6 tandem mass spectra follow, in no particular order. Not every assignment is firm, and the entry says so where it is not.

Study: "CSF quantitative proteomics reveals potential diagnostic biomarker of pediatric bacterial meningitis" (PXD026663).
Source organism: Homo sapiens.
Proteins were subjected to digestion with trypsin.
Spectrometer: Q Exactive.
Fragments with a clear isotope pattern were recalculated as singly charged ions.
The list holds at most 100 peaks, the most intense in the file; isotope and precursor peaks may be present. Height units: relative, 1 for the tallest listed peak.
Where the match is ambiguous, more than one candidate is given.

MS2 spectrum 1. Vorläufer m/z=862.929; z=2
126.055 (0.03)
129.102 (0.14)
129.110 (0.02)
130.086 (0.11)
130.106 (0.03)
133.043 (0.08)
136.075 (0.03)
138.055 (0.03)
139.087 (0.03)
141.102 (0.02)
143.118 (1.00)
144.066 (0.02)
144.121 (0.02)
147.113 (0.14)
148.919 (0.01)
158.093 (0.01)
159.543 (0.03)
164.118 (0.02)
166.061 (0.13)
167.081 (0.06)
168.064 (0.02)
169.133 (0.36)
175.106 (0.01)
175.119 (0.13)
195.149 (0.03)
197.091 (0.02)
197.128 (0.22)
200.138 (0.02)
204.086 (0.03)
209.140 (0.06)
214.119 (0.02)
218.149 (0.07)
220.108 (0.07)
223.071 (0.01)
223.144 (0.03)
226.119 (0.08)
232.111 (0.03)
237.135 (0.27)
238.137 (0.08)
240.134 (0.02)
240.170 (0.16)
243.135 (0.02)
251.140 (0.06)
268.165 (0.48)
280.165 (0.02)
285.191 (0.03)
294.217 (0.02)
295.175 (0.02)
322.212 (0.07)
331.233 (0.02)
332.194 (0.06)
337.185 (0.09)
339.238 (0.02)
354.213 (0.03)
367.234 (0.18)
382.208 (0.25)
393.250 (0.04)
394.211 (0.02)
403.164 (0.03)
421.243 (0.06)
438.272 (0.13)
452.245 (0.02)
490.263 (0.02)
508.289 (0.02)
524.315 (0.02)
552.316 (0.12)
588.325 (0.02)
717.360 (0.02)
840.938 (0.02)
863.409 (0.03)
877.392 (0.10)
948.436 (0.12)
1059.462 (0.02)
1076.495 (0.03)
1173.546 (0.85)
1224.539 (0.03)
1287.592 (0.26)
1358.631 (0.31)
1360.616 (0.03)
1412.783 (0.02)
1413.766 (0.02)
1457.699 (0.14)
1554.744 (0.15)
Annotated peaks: 133.04 [immonium C(cam)], 143.12 [a1], 144.12 [a1 iso1], 158.09 [y1-NH3], 169.13 [int(PV-CO)], 175.12 [y1], 197.13 [int(PV)], 226.12 [int(PQ)], 240.17 [a2], 268.17 [b2], 339.24 [a3], 367.23 [b3], 382.21 [int(PVAN)], 438.27 [b4], 524.32 [a5], 552.32 [b5], 588.33 [y4], 717.36 [y5], 877.39 [y6], 948.44 [y7], 1059.46 [y8-NH3], 1076.50 [y8], 1173.55 [y9], 1287.59 [y10], 1358.63 [y11], 1457.70 [y12], 1554.74 [y13]
Candidate: [Carbamidomethyl]-LPVANPQAC[Carbamidomethyl]ENWLR, 85%
Mods: carbamidomethylation on the N-terminus and carbamidomethylation on C9

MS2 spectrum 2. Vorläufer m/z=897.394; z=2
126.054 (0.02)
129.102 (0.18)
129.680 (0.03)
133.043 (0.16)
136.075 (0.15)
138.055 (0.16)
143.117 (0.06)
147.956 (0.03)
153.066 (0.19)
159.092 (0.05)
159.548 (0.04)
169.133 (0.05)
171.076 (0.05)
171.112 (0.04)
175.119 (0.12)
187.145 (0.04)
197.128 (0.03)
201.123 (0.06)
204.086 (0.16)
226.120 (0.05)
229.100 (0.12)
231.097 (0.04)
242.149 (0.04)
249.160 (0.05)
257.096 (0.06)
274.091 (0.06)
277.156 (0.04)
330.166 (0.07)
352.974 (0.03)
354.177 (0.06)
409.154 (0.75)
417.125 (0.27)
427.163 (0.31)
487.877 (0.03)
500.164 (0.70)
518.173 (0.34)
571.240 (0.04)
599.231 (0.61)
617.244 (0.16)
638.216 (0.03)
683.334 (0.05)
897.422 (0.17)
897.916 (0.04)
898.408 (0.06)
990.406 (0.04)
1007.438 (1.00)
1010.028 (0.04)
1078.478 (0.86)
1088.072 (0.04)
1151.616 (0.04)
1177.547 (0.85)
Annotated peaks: 133.04 [immonium C(cam)], 143.12 [int(VA-CO)], 171.11 [int(VA)], 175.12 [y1], 201.12 [int(TV)], 226.12 [int(PQ)], 229.10 [a2], 257.10 [b2], 354.18 [int(PQQ)], 417.13 [b3], 500.16 [b4-H2O], 518.17 [b4], 599.23 [b5-H2O], 617.24 [b5], 990.41 [y8-NH3], 1007.44 [y8], 1078.48 [y9], 1177.55 [y10]
Candidate: C[Pyro-carbamidomethyl]IC[Carbamidomethyl]TVVAPQQTMC[Carbamidomethyl]SR, 75%

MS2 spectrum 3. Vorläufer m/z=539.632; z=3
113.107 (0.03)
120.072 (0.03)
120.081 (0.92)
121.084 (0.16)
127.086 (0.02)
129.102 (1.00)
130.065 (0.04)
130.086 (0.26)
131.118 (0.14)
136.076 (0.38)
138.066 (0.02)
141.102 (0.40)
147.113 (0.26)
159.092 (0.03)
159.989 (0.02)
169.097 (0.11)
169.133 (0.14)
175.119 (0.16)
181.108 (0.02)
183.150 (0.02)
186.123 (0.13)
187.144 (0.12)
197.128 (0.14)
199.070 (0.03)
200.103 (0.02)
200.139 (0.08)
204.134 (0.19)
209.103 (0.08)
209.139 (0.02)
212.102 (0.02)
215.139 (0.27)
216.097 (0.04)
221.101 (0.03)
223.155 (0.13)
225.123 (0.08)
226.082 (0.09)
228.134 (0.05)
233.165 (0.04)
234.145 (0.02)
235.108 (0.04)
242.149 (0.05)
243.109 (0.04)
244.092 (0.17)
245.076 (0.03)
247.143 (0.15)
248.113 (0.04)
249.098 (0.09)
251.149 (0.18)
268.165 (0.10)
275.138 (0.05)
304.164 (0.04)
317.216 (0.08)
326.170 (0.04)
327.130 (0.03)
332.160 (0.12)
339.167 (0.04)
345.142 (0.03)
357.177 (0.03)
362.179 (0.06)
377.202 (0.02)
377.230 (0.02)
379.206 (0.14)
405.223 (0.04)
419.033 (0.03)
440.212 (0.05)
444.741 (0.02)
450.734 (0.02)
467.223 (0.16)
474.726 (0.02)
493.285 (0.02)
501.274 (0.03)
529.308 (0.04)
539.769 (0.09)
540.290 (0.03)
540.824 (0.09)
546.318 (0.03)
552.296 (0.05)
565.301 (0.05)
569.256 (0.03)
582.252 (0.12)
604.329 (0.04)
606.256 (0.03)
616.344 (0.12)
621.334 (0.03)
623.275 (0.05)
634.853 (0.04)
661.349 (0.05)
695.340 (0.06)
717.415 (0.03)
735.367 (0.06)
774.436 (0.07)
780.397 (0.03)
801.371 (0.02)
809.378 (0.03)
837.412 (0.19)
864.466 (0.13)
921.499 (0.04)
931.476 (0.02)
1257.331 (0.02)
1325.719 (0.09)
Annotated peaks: 120.08 [immonium F], 121.08 [immonium F iso1], 129.10 [y1-H2O], 130.09 [y1-NH3], 136.08 [immonium Y], 147.11 [y1], 268.17 [int(PVA)], 327.13 [int(DQT-H2O)], 332.16 [b2-NH3], 345.14 [int(DQT)], 357.18 [int(IDQ)], 377.20 [b6++], 405.22 [int(PVAH)], 450.73 [b7++], 501.27 [y8++], 552.30 [int(PVAHF)], 604.33 [y5], 616.34 [b5], 634.85 [y11++], 717.42 [y6]
Candidate: K[Carbamidomethyl]YPVAHFIDQTLK, 60% or [Carbamidomethyl]-KYPVAHFIDQTLK, 10%

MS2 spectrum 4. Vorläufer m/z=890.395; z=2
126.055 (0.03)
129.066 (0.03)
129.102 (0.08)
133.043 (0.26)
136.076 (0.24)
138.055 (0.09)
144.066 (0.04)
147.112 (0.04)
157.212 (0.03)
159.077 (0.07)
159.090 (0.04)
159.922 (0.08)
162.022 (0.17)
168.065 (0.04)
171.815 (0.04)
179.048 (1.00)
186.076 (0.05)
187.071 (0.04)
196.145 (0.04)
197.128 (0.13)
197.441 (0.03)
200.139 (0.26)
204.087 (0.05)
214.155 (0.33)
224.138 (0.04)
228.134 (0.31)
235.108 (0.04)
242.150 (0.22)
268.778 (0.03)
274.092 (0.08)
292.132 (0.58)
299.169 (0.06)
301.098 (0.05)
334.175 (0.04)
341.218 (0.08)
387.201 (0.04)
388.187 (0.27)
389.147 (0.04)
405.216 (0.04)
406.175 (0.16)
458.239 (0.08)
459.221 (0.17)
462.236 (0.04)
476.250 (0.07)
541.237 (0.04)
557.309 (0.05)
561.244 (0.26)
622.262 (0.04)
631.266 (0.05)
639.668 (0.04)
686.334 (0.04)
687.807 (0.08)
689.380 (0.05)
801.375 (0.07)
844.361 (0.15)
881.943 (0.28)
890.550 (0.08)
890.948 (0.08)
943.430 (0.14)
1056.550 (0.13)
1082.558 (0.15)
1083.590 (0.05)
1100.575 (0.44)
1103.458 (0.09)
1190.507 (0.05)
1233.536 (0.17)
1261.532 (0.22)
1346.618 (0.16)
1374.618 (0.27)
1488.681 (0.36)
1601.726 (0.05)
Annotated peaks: 133.04 [immonium C(cam)], 159.08 [a2], 179.05 [y1], 187.07 [b2], 200.14 [int(LN-CO)], 228.13 [int(LN)], 292.13 [y2], 299.17 [int(ALN)], 341.22 [int(LNL)], 389.15 [y3-NH3], 406.18 [y3], 561.24 [b5], 622.26 [b12-H2O++], 631.27 [b12++], 687.81 [b13++], 801.38 [b15++], 844.36 [b8], 943.43 [b9], 1103.46 [b10], 1233.54 [a12], 1261.53 [b12], 1346.62 [a13], 1374.62 [b13], 1601.73 [b15]
Candidate: GEMSRPGEVC[Carbamidomethyl]SALNLC[Carbamidomethyl], 99%
Mods: carbamidomethylation on C10 and carbamidomethylation on C16

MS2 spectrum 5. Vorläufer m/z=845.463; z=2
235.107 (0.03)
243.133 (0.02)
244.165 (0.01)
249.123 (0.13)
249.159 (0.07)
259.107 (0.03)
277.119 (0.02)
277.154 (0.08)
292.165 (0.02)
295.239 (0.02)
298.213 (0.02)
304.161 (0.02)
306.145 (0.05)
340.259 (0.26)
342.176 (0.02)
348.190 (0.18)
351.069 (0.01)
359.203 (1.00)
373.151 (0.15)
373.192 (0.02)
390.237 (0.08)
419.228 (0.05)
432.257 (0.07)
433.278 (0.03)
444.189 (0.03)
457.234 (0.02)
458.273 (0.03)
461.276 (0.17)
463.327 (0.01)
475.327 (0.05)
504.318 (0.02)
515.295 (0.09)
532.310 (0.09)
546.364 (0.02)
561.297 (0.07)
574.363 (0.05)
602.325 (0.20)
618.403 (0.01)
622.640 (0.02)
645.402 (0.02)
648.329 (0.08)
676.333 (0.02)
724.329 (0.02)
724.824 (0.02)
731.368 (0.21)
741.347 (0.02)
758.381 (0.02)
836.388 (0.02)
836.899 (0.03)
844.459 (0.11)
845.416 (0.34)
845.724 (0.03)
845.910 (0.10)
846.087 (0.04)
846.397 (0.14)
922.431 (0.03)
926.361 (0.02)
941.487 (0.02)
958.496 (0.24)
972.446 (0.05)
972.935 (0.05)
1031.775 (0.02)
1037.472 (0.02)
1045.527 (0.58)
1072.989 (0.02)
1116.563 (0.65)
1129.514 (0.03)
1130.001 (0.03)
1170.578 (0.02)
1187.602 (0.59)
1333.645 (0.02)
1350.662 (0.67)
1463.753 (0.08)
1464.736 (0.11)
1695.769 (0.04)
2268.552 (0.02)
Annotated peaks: no ion series assigned
Candidate: no confident match

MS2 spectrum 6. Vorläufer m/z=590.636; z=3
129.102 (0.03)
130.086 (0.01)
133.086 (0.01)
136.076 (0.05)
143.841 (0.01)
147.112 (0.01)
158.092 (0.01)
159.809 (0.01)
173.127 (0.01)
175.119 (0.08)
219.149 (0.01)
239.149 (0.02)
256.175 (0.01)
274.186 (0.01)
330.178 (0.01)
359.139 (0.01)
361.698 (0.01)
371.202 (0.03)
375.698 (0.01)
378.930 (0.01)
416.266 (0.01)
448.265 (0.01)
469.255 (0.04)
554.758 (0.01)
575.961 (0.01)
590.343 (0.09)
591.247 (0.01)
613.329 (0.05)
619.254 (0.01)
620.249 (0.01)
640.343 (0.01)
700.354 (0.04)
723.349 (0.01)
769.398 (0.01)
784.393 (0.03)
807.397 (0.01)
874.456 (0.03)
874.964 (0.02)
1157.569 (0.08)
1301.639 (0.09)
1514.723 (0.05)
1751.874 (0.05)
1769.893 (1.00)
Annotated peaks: 158.09 [y1-NH3], 175.12 [y1], 239.15 [b2-NH3], 256.18 [b2], 371.20 [b3], 375.70 [b6++], 469.26 [y3], 613.33 [b5], 700.35 [y11++], 1157.57 [y9], 1301.64 [b11], 1514.72 [y12], 1769.89 [precursor]
Candidate: VRDIEHLTSLDFFR + a sodium ion in place of a proton (+21.982 Da) (site open), 40%